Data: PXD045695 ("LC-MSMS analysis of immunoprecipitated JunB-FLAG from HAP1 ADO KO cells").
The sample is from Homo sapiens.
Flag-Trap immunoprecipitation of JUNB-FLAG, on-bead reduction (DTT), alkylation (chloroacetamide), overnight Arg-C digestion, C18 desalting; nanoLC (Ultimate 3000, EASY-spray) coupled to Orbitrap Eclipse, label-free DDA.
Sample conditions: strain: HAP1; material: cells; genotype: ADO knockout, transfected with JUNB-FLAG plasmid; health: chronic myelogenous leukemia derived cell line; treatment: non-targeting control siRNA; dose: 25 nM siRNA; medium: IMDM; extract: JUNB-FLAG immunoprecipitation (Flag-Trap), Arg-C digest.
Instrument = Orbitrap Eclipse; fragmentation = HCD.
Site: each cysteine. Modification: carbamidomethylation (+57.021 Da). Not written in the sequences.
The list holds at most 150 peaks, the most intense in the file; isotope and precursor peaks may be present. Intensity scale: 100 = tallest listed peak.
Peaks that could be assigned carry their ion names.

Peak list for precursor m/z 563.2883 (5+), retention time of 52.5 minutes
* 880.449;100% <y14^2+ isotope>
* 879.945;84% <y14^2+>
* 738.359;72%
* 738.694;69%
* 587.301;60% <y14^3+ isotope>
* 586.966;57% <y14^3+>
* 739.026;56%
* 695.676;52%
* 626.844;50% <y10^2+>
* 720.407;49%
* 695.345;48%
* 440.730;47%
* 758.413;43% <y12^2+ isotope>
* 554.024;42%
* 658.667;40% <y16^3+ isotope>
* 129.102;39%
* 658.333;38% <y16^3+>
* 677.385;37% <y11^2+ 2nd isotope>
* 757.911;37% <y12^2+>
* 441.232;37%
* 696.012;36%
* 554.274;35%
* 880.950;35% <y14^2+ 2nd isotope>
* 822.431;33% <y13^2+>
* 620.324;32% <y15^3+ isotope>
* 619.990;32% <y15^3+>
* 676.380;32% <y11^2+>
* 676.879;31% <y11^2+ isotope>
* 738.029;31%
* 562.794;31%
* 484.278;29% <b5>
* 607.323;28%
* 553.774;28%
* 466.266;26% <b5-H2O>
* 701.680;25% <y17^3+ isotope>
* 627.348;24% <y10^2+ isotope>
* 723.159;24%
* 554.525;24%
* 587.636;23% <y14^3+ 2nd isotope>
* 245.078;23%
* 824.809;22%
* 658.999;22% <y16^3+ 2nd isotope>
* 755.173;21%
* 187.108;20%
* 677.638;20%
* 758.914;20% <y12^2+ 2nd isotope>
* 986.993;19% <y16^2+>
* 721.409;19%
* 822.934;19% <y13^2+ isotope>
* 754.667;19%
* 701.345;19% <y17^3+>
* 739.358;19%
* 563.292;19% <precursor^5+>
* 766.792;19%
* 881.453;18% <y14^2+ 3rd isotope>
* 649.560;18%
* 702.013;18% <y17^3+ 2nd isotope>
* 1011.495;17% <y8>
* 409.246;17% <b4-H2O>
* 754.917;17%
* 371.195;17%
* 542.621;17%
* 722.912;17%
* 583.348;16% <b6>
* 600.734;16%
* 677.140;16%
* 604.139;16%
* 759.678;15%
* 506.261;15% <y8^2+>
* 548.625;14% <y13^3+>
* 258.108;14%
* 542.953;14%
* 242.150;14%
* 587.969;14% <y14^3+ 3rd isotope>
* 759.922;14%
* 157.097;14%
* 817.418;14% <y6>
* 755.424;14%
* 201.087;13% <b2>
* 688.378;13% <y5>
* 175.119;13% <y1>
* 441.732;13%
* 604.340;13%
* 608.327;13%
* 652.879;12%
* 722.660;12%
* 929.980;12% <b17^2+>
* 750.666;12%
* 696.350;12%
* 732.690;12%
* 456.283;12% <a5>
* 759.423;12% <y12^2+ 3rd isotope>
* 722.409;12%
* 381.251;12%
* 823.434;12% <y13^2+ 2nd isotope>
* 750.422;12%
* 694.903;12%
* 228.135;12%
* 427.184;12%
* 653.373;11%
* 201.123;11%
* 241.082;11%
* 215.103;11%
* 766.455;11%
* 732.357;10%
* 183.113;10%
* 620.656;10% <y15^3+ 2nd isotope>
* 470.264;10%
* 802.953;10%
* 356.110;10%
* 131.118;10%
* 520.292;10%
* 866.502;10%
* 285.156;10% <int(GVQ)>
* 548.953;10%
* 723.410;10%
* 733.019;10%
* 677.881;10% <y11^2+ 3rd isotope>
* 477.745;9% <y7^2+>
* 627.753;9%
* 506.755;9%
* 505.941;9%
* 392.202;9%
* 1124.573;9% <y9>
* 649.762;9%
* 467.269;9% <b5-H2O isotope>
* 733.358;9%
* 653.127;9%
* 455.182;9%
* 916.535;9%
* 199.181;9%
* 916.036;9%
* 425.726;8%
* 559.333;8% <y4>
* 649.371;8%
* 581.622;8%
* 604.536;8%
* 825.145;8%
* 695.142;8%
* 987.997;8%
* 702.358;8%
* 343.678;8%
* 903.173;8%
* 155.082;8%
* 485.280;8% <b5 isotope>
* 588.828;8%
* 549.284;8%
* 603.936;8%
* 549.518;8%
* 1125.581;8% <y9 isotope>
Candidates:
* EALLGVQEDVDEYVKLGHEEQQKR 99%
Mods: none
Precursor mass error: +0.4 ppm
Bond coverage: 18 of 23
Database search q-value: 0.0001
Source protein: Reticulocalbin-2 (RCN2, Q14257)
Residues: 42-65
Precursor neutral mass: 2811.405 Da